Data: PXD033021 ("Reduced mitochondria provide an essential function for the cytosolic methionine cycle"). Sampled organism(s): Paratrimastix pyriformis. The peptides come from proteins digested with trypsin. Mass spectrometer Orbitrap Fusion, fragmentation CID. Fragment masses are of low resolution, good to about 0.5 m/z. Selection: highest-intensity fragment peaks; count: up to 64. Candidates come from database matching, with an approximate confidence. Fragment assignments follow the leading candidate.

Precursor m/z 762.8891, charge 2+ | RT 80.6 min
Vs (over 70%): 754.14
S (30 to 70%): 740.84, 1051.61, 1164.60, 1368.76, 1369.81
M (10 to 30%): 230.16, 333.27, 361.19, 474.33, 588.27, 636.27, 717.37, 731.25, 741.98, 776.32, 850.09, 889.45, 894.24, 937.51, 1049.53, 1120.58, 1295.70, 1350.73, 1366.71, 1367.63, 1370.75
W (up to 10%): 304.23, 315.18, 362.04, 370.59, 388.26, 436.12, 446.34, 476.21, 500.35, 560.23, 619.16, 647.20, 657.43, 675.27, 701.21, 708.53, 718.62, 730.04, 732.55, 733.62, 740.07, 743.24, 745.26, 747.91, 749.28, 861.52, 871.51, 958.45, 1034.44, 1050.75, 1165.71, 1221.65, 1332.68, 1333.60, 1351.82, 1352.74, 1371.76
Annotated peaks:
304.23: y2 +ER
476.21: y4 +AT
636.27: y5 +C[Carbamidomethyl]
749.28: y6 +L
937.51: y8 +ST
1051.61: y9 +N
1164.60: y10 +L
361.19: b1 +[TMT6plex]-M
474.33: b2 +L
588.27: b3 +N
675.27: b4 +S
776.32: b5 +T
889.45: b6 +L
1049.53: b7 +C[Carbamidomethyl]
1120.58: b8 +A
1221.65: b9 +T
1350.73: b10 +E
388.26: y3-NH3
619.16: y5-NH3
731.25: y6-H2O
1034.44: y9-NH3
657.43: b4-H2O
871.51: b6-H2O
1332.68: b10-H2O
333.27: a1
446.34: a2
560.23: a3
861.52: a6
754.14: parent-H2O 2+
362.04: b1 M+1
1165.71: y10 M+1
1351.82: b10 M+1
Match: [TMT6plex]-MLNSTLC[Carbamidomethyl]ATER
Certainty: 99%
Other candidates: none
Modified residues: a TMT 6/10/11-plex tag on the N-terminus and carbamidomethylation on C7 | Calculated monoisotopic mass: 1523.7639 Da | Mass error: -0.2 ppm | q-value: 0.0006 | Source protein: serine--tRNA ligase (PAPYR_8621, A0ABQ8UAB9) | Location: 416-426 | Organism: Paratrimastix pyriformis | Stretches of unproven order: none